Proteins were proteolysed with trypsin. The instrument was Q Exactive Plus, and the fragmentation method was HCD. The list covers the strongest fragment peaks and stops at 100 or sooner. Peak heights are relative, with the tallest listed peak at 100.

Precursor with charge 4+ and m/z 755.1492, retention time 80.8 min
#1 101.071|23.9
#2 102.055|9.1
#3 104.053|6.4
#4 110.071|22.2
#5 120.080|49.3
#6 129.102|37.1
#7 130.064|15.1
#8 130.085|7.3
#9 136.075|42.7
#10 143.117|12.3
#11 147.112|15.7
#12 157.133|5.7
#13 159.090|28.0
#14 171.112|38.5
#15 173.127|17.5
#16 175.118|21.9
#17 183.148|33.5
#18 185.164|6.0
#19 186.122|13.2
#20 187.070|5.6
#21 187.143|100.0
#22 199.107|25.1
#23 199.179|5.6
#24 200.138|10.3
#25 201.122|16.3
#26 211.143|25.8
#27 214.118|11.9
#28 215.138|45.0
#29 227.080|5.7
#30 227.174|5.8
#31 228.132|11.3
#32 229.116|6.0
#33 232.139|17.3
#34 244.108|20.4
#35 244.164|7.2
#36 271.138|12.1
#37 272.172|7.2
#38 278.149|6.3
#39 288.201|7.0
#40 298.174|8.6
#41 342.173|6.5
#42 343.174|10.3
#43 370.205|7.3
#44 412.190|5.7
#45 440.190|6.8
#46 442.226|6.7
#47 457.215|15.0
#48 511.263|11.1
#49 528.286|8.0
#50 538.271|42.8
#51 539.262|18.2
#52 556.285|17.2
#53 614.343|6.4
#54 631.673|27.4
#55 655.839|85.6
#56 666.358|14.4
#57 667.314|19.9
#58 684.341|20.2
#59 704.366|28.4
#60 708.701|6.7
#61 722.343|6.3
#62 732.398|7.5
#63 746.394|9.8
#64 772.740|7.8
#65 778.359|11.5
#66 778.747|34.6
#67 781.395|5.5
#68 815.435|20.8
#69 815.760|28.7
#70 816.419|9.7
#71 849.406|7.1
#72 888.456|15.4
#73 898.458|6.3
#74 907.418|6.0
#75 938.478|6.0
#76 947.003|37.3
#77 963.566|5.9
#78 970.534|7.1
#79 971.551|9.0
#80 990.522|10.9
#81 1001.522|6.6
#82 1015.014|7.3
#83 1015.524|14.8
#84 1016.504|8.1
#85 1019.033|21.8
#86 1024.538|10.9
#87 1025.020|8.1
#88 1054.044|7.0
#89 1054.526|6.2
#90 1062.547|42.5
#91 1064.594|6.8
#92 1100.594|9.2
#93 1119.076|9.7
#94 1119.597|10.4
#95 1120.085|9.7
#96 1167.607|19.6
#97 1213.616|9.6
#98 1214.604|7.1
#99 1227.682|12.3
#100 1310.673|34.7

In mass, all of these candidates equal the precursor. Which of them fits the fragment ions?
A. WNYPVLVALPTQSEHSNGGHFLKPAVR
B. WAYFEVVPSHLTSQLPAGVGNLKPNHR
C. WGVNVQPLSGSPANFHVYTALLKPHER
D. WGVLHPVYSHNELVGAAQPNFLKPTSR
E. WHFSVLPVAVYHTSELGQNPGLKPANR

Candidate C. Compare the matched b and y ions: 1 for A, 1 for B, 23 for C, 4 for D and 1 for E.

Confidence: 99%
Peak identities: immonium Q = 101.071 | immonium E = 102.055 | immonium H = 110.071 | immonium F = 120.080 | immonium Y = 136.075 | immonium W = 159.090 | y1 = 175.118 | b2 = 244.108 | internal GVN = 271.138 | internal PLS = 298.174 | internal NVQ = 342.173 | b3 = 343.174 | internal GVNV = 370.205 | b4-NH3 = 440.190 | internal PLSGS = 442.226 | b4 = 457.215 | a5 = 528.286 | y4 = 538.271 | b5-NH3 = 539.262 | b5 = 556.285 | y10++ = 614.343 | y16+++ = 631.673 | y5 = 666.358 | b6-NH3 = 667.314 | b6 = 684.341 | y19+++ = 708.701 | y12++ = 732.398 | y20+++ = 746.394 | y21+++ = 778.747 | b7 = 781.395 | y16++ = 947.003 | y8 = 963.566 | y17++ = 990.522 | y18++ = 1019.033 | y19-NH3++ = 1054.044 | b20-H2O++ = 1054.526 | y19++ = 1062.547 | y20++ = 1119.076 | y21++ = 1167.607 | y10 = 1227.682